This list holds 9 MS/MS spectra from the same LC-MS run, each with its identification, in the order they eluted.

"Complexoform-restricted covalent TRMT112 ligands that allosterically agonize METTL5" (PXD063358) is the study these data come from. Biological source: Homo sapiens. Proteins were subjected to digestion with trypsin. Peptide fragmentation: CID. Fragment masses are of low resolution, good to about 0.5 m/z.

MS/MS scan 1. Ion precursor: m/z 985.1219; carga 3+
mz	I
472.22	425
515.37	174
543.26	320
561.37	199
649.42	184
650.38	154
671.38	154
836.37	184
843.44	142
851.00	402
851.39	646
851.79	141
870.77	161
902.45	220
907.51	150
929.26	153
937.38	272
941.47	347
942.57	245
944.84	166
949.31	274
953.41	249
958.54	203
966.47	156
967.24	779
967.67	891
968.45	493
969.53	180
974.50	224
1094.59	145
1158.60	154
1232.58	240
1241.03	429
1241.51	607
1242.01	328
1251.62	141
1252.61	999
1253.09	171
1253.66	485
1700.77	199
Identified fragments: y4 = 472.22; y5 = 543.26; y6 = 671.38; y9 = 974.50; y16 = 1700.77; y16^2 = 851.39; y17^2 = 907.51; b9 = 1252.61; b21^2 = 1241.51
Proposed sequence: [TMTpro]-EDSC[Carbamidomethyl]QASGIPEQDGTVDSTQAPAER at M+1
How sure: 90%
Alternatives: none found
Explained intensity: 31%; Bond coverage: 6 of 24; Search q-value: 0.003; From protein: Isoform 3 of Protein DBF4 homolog B (DBF4B, Q8NFT6-3); Residues the ladder does not order: E1-G8, P10-V16, D17-T19, P22-R25

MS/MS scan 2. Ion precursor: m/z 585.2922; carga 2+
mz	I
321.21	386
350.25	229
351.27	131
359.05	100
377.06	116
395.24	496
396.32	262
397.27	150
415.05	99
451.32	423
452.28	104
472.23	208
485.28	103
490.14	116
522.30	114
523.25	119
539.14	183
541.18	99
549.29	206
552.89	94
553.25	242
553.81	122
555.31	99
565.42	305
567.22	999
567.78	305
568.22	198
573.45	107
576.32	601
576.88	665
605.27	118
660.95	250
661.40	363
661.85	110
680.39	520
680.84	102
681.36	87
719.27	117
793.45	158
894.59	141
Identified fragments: y1 = 451.32; y2 = 565.42; y3 = 680.39; y4 = 793.45; y5 = 894.59; b3 = 377.06; b4 = 490.14; b5 = 605.27; b6 = 719.27; b3-H2O = 359.05; b4-H2O = 472.23; parent-H2O^2 = 576.32; y1 M+1 = 452.28
Proposed sequence: DC[Carbamidomethyl]TLDNK[TMTpro]
How sure: 99%
Alternatives: none found
Explained intensity: 32%; Bond coverage: 5 of 6; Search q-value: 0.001; From protein: Protein-tyrosine kinase 2-beta (PTK2B, Q14289); Residues the ladder does not order: D1-C2

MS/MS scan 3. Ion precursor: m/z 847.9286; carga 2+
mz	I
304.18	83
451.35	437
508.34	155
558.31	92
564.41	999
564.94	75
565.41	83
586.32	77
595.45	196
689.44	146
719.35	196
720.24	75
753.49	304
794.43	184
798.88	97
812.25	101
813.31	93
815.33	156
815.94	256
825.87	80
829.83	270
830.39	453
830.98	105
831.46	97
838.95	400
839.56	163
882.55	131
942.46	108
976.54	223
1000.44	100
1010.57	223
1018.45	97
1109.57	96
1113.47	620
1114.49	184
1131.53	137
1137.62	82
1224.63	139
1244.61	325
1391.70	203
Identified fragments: y1 = 451.35; y2 = 508.34; y3 = 595.45; y5 = 753.49; y6 = 882.55; y7 = 1010.57; y8 = 1109.57; y9 = 1224.63; b6 = 586.32; b9 = 942.46; b13 = 1244.61; a6 = 558.31; parent-H2O^2 = 838.95
Proposed sequence: NGADIDVQEGTSGK[TMTpro]
How sure: 99%
Alternatives: none found
Explained intensity: 33%; Bond coverage: 8 of 13; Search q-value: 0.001; From protein: NF-kappa-B inhibitor epsilon (NFKBIE, O00221); Residues the ladder does not order: N1-I5, G10-T11

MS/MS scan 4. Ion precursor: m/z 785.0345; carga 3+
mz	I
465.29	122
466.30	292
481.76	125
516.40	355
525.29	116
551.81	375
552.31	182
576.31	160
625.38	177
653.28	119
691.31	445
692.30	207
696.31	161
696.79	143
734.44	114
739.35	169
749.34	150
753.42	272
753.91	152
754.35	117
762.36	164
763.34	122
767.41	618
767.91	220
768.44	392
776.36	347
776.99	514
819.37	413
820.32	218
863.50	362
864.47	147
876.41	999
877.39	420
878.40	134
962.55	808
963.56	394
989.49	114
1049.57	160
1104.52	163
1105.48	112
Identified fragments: y4 = 576.31; y5 = 691.31; y6 = 762.36; y7 = 819.37; y8 = 876.41; y9 = 989.49; y10 = 1104.52; y12^2 = 653.28; y13^2 = 696.31; b5 = 734.44; b6 = 863.50; b7 = 962.55; b8 = 1049.57; b10^2 = 625.38; b12^2 = 739.35; b13^2 = 767.91; y5 M+1 = 692.30; y7 M+1 = 820.32; b6 M+1 = 864.47; y8 M+1 = 877.39; b7 M+1 = 963.56; y10 M+1 = 1105.48
Proposed sequence: [TMTpro]-AATGEEVSAEDLGGADLHC[Trioxidation]R
How sure: 85%
Alternatives: none found
Explained intensity: 58%; Bond coverage: 11 of 19; From protein: Methylcrotonoyl-CoA carboxylase beta chain, mitochondrial (MCCC2, Q9HCC0); Residues the ladder does not order: A1-E5, A9-E10, L17-R20

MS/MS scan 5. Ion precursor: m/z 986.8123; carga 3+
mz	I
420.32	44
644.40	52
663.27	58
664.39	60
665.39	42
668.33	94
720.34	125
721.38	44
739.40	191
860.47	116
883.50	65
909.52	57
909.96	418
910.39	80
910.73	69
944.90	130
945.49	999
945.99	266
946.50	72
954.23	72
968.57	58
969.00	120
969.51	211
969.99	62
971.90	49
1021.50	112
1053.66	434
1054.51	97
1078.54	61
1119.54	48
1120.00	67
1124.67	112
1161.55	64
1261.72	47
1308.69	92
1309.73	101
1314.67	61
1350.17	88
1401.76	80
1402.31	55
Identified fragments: y11 = 1309.73; y17^2 = 969.00; b1 = 420.32; b4 = 720.34; b7 = 1021.50; b14^2 = 860.47; b4 M+1 = 721.38
Proposed sequence: [TMTpro]-DQGDGEDSRSPEAATEGGAGEVSK[TMTpro] at M+1
How sure: 90%
Alternatives: none found
Explained intensity: 13%; Bond coverage: 5 of 23; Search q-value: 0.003; From protein: Rho GTPase-activating protein 30 (ARHGAP30, Q7Z6I6); Residues the ladder does not order: Q2-D4, G5-D7, S8-A13, T15-K24

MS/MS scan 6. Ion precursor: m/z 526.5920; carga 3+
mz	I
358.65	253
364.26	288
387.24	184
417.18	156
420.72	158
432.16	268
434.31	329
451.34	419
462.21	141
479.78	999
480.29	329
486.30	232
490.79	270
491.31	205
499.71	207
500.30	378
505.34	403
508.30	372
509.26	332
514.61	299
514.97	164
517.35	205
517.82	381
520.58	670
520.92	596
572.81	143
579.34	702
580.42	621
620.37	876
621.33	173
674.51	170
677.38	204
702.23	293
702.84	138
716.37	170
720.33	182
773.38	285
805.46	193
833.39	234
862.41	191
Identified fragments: y4 = 579.34; y5 = 716.37; y6 = 773.38; y6^2 = 387.24; y7^2 = 451.34; y8^2 = 479.78; y10^2 = 572.81; b1 = 434.31; b2 = 505.34; b3 = 620.37; b4 = 677.38; b5 = 805.46; b6 = 862.41; b7^2 = 500.30; b10^2 = 702.23; b7-H2O^2 = 491.31; y5^2 or y9^3 = 358.65; y3 or b6^2 = 432.16; parent-H2O^3 = 520.58; b3 M+1 = 621.33
Proposed sequence: [TMTpro]-EAN[Deamidated]GQGHFQER
How sure: 99%
Alternatives: none found
Explained intensity: 57%; Bond coverage: 8 of 10; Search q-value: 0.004; From protein: DENN domain-containing protein 2D (DENND2D, Q9H6A0); Residues the ladder does not order: F8-E10

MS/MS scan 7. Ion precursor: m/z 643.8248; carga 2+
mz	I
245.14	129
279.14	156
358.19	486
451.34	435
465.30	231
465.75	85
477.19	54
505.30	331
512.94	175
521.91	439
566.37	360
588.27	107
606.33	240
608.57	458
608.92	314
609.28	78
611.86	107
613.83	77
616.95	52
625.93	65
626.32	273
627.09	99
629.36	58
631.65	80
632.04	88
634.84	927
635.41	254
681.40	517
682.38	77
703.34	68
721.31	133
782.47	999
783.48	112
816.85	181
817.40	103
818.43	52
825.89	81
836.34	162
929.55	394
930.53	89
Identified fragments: y1 = 451.34; y2 = 566.37; y3 = 681.40; y4 = 782.47; y5 = 929.55; y5^2 = 465.30; y6^2 = 521.91; b2 = 245.14; b3 = 358.19; b4 = 505.30; b5 = 606.33; b6 = 721.31; b7 = 836.34; y6-H2O^2 = 512.94; b5-H2O = 588.27; b6-H2O = 703.34; a4 = 477.19; parent-H2O^2 = 634.84; y3 M+1 = 682.38; y4 M+1 = 783.48; y5 M+1 = 930.53
Proposed sequence: DELFTDDK[TMTpro]
How sure: 99%
Alternatives: none found
Explained intensity: 71%; Bond coverage: 6 of 7; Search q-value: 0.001; From protein: Carnitine O-palmitoyltransferase 2, mitochondrial (CPT2, P23786); Residues the ladder does not order: D1-E2

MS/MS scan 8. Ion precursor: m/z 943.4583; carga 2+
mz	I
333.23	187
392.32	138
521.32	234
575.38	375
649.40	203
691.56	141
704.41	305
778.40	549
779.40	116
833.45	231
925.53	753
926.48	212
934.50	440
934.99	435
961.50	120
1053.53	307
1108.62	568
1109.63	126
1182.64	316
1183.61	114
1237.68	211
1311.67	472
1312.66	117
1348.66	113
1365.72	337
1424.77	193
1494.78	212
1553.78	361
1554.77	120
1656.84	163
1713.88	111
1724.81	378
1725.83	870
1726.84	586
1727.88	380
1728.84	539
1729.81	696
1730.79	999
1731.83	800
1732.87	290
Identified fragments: y3 = 333.23; y5 = 575.38; y6 = 704.41; y7 = 833.45; y8 = 961.50; y9 = 1108.62; y10 = 1237.68; y11 = 1365.72; y12 = 1494.78; b1 = 392.32; b2 = 521.32; b3 = 649.40; b4 = 778.40; b5 = 925.53; b6 = 1053.53; b7 = 1182.64; b8 = 1311.67; b9 = 1424.77; b10 = 1553.78; y11-NH3 = 1348.66; parent-H2O^2 = 934.50; b4 M+1 = 779.40; b5 M+1 = 926.48; y9 M+1 = 1109.63; b7 M+1 = 1183.61; b8 M+1 = 1312.66; b10 M+1 = 1554.77
Proposed sequence: [TMTpro]-SEQEFQEQ[Deamidated]LESAR
How sure: 99%
Alternatives: none found
Explained intensity: 54%; Bond coverage: 10 of 12; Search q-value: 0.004; From protein: Methylcrotonoyl-CoA carboxylase subunit alpha, mitochondrial (MCCC1, Q96RQ3); Residues the ladder does not order: S11-R13

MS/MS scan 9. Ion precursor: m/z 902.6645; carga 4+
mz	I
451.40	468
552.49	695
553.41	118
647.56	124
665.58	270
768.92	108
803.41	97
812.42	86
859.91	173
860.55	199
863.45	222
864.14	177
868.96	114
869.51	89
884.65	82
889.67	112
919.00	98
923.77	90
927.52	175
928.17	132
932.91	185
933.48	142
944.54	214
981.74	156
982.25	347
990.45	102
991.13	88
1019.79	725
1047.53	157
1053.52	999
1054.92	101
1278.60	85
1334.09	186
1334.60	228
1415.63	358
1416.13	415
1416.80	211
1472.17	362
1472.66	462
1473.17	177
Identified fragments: y1 = 451.40; y2 = 552.49; y3 = 665.58; b10 = 1278.60; b12^2 = 768.92; b13^2 = 812.42; b14^2 = 868.96; b15^2 = 932.91; b16^2 = 990.45; b17^2 = 1054.92; b22^2 = 1334.09; b23^2 = 1415.63; b24^2 = 1472.17; y3-H2O = 647.56; y13-H2O^2 = 927.52; b13-H2O^2 = 803.41; b14-H2O^2 = 859.91; b16-H2O^2 = 981.74; y2 M+1 = 553.41
Proposed sequence: RQDEDYDEQVEESLQDEDDNDVYILTK[TMTpro]
How sure: 90%
Alternatives: none found
Explained intensity: 42%; Bond coverage: 12 of 26; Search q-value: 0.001; From protein: Importin-5 (IPO5, O00410); Residues the ladder does not order: R1-V10, D18-V22